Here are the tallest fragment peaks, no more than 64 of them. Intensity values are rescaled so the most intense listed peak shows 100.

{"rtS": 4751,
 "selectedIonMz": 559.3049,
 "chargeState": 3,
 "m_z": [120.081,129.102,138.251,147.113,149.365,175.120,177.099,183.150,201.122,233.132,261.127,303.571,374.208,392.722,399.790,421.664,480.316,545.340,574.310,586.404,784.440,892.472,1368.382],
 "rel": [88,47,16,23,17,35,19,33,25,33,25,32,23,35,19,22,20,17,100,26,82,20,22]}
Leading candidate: M[Oxidation]IILGFSNPINWVR, 90%
Elemental formula: C78H122N20O19S
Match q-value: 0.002
Organism: Bos taurus
Neutral mass: 1674.893 Da
Stretches of unproven order: M1-I2, L4-N8, P9-I10, N11-V13
Fragment assignments: 120.081 (imm. F); 175.120 (y1); 233.132 (a2); 261.127 (b2); 374.208 (b3); 392.722 (y6++); 480.316 (b5-CH4SO); 574.310 (y4); 784.440 (y6); 892.472 (b8)

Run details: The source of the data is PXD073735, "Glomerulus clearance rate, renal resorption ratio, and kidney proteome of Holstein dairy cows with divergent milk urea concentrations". This sample is of Bos taurus origin. Sample conditions: strain: German Holstein; material: kidney cortex and medulla; medium: total mixed ration, 15% crude protein. Proteins were digested with trypsin. Measured on Q Exactive HF.